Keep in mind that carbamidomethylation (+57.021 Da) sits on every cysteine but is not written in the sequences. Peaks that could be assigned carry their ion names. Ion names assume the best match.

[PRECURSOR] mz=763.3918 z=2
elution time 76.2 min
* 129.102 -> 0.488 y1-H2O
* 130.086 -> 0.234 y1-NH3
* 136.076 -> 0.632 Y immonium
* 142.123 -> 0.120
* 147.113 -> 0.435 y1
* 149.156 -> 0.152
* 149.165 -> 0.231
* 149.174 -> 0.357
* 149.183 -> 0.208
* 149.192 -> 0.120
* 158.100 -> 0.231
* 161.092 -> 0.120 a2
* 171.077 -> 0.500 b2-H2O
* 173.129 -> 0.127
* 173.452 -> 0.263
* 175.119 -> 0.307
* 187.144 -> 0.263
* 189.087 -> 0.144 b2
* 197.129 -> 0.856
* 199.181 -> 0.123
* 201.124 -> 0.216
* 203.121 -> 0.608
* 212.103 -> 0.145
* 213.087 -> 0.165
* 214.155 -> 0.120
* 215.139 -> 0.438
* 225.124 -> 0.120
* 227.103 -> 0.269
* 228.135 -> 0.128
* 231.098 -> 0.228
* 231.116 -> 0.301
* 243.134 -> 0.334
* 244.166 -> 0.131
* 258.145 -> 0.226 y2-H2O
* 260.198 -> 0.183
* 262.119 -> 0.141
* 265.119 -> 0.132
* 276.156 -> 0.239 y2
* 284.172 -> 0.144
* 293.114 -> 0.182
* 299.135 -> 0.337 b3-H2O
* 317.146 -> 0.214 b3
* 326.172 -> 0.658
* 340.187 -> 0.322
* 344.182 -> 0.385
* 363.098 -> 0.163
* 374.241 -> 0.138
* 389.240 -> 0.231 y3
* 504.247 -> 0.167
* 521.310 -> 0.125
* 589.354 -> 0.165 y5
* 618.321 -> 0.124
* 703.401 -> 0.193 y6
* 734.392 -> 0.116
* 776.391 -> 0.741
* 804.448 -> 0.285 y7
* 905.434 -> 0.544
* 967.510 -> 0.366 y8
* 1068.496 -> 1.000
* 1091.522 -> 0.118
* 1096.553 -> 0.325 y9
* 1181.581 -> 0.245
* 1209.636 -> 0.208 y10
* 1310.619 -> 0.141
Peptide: STQLEYTNSLLEK (99%)
PTMs: none
Share of listed intensity explained: 30%
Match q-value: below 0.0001
From protein: Stage II sporulation protein E (rsbU, D5RCK9)
Residues: 96-108
Organism: Fusobacterium nucleatum

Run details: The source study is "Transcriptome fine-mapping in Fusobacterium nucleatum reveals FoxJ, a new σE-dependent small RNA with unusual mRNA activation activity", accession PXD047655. The material is from Fusobacterium nucleatum subsp. nucleatum ATCC 23726. Experimental condition: strain: ATCC 23726; material: cells; genome: NZ_CP028109.1. Digested with trypsin. Fragmentation by HCD; spectra measured on Orbitrap Fusion.